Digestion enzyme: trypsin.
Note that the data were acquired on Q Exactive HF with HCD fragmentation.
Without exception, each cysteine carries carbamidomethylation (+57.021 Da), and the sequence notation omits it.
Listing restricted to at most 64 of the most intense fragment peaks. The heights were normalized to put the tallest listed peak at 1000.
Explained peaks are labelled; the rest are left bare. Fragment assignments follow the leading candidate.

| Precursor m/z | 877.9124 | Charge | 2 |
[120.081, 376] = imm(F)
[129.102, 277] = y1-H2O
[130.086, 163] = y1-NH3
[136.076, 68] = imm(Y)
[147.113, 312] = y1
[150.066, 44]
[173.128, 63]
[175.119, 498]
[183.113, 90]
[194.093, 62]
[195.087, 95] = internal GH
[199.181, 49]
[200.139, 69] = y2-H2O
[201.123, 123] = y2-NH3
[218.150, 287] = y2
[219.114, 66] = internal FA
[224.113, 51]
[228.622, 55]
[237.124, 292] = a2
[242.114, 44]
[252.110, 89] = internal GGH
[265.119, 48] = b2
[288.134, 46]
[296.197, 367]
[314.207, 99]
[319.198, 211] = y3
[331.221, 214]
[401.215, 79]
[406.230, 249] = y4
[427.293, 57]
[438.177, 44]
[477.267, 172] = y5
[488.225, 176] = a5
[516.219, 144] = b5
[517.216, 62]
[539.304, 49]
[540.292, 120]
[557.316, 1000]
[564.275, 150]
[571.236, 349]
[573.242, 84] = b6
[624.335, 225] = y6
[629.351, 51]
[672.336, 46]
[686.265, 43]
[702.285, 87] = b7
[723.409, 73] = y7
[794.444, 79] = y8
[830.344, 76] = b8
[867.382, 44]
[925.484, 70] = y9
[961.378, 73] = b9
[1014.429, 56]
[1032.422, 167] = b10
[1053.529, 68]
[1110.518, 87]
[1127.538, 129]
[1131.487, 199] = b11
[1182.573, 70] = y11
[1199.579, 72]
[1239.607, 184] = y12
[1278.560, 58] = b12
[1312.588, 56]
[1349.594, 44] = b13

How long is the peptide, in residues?
17 residues.

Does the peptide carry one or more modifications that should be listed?
Nope.

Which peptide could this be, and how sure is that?
TYGGHGEQMAVFASTAK
Confidence: near certain

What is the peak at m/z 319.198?
The m/z 319.198 peak is y3, meaning the last 3 residues (TAK), charge 1+.

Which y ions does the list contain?
y1, y2, y3, y4, y5, y6, y7, y8, y9, y11 and y12.